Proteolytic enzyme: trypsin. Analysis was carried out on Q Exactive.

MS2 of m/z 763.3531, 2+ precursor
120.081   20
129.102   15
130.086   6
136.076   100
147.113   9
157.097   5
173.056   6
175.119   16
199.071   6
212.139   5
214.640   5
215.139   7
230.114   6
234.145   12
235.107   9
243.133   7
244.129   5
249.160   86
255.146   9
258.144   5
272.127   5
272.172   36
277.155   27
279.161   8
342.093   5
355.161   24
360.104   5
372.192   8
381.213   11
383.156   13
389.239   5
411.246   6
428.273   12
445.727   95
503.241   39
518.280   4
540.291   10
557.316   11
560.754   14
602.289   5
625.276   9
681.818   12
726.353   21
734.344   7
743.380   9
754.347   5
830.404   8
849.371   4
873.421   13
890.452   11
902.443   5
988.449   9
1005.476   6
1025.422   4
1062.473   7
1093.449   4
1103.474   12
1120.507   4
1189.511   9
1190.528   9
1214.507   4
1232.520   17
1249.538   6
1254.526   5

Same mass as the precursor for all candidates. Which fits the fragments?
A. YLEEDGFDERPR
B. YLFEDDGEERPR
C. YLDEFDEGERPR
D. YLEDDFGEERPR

D, peptide YLEDDFGEERPR. Matched b and y ions per candidate: 11 for A, 11 for B, 13 for C and 17 for D.

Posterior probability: 99%
Ions assigned: {"y1 +R": 175.119, "y2 +P": 272.172, "y3 +R": 428.273, "y4 +E": 557.316, "y6 +GE": 743.380, "y6²⁺": 372.192, "y7 +F": 890.452, "y7²⁺": 445.727, "y8 +D": 1005.476, "y8²⁺": 503.241, "y9 +D": 1120.507, "y9²⁺": 560.754, "y10 +E": 1249.538, "y10²⁺": 625.276, "y11²⁺ +L": 681.818, "b2 +YL": 277.155, "b10": 1254.526, "y2-NH3": 255.146, "y3-NH3": 411.246, "y4-NH3": 540.291, "y6-NH3": 726.353, "y7-NH3": 873.421, "y8-NH3": 988.449, "y9-NH3": 1103.474, "y10-NH3": 1232.520, "a2": 249.160, "prec-H2O²⁺": 754.347, "internal LE-CO": 215.139, "internal LE": 243.133, "internal EDD-H2O": 342.093, "internal EDD": 360.104, "Imm-F": 120.081, "Imm-Y": 136.076}